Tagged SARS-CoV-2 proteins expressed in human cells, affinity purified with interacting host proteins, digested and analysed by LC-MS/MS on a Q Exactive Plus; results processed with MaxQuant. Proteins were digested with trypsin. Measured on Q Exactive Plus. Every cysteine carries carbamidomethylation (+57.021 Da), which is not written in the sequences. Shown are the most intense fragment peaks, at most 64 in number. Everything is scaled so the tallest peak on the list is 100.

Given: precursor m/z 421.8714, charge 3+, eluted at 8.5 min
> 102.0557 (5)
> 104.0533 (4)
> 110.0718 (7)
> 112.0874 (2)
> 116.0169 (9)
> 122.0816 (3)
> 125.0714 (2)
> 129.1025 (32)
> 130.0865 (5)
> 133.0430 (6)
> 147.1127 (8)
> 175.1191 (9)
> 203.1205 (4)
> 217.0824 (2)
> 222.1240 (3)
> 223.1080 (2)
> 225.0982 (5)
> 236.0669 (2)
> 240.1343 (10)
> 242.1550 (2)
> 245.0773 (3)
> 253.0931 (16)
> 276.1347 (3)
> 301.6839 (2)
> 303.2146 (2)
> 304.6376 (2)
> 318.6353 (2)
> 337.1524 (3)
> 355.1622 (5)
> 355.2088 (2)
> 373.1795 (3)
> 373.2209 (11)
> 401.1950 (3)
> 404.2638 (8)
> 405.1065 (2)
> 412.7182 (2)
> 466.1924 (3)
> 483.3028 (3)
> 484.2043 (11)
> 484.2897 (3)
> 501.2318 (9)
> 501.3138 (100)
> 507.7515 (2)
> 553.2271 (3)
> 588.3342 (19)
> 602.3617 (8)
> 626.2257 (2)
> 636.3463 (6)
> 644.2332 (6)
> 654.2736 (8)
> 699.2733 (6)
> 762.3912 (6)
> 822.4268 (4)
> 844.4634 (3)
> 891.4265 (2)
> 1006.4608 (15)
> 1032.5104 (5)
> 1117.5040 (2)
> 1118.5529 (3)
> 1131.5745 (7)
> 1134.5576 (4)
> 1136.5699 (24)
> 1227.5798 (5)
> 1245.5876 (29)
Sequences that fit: {"EKDECTPTRK": "secure"}
Modifications: only the fixed ones
Precursor error: -0.1 ppm
Explained intensity: 52%
Bond coverage: 9 of 9
Ions assigned: 147.11 y1, 303.21 y2, 404.26 y3, 501.31 y4, 602.36 y5, 301.68 y5++, 762.39 y6, 891.43 y7, 1006.46 y8, 1134.56 y9, 1117.50 b9, 129.10 y1-H2O, 130.09 y1-NH3, 483.30 y4-H2O, 484.29 y4-NH3, 242.16 y4-H2O++, 240.13 b2-H2O, 355.16 b3-H2O, 484.20 b4-H2O, 644.23 b5-H2O, 102.06 a1, 217.08 internal DE-CO, 245.08 internal DE, 355.21 internal PTR, 405.11 internal DEC, 112.09 immonium R-NH3, 133.04 immonium C(cam)